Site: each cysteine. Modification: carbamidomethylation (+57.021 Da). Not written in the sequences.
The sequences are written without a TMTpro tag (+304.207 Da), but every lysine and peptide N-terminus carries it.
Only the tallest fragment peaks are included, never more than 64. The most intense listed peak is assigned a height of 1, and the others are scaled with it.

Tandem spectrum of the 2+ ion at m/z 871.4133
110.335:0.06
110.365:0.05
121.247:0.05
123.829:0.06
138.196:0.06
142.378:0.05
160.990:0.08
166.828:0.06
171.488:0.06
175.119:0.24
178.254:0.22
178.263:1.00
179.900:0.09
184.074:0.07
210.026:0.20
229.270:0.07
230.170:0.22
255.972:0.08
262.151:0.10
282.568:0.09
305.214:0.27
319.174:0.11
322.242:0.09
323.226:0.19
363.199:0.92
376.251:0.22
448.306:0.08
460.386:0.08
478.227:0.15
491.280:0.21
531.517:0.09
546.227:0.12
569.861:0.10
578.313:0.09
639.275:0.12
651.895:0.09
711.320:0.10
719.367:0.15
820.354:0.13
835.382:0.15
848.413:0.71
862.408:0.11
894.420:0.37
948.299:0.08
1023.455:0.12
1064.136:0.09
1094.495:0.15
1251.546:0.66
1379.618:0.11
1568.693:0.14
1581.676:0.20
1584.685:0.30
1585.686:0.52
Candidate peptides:
1) ADSSNDEAVADTSR, 99%
Modified residues: only the fixed ones | Elemental formula: C62[13C]7H113N19[15N]2O31 | Theoretical neutral mass: 1740.8087 Da | Error: +1.9 ppm | Matched intensity: 46% | Backbone bonds with an ion: 10 of 13 | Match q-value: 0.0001
Assignments:
110.335:0.06 <unknown>
110.365:0.05 <unknown>
121.247:0.05 <unknown>
123.829:0.06 <unknown>
138.196:0.06 <unknown>
142.378:0.05 <unknown>
160.990:0.08 <unknown>
166.828:0.06 <unknown>
171.488:0.06 <unknown>
175.119:0.24 <y_1>
178.254:0.22 <unknown>
178.263:1.00 <unknown>
179.900:0.09 <unknown>
184.074:0.07 <unknown>
210.026:0.20 <unknown>
229.270:0.07 <unknown>
230.170:0.22 <unknown>
255.972:0.08 <unknown>
262.151:0.10 <y_2>
282.568:0.09 <unknown>
305.214:0.27 <tag ion>
319.174:0.11 <unknown>
322.242:0.09 <unknown>
323.226:0.19 <unknown>
363.199:0.92 <y_3>
376.251:0.22 <b_1>
448.306:0.08 <unknown>
460.386:0.08 <unknown>
478.227:0.15 <y_4>
491.280:0.21 <b_2>
531.517:0.09 <unknown>
546.227:0.12 <unknown>
569.861:0.10 <unknown>
578.313:0.09 <b_3>
639.275:0.12 <unknown>
651.895:0.09 <unknown>
711.320:0.10 <unknown>
719.367:0.15 <y_7>
820.354:0.13 <unknown>
835.382:0.15 <unknown>
848.413:0.71 <y_8>
862.408:0.11 <precursor-H2O++>
894.420:0.37 <b_6>
948.299:0.08 <unknown>
1023.455:0.12 <b_7>
1064.136:0.09 <unknown>
1094.495:0.15 <b_8>
1251.546:0.66 <y_12>
1379.618:0.11 <b_11>
1568.693:0.14 <unknown>
1581.676:0.20 <unknown>
1584.685:0.30 <unknown>
1585.686:0.52 <unknown>

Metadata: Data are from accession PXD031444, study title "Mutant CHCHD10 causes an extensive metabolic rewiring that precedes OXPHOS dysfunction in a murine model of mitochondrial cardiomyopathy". Taxonomy: Mus musculus. Sample details: material: heart. The enzyme used for digestion was trypsin. The peptide ions were fragmented by HCD; the mass spectrometer was Orbitrap Fusion Lumos.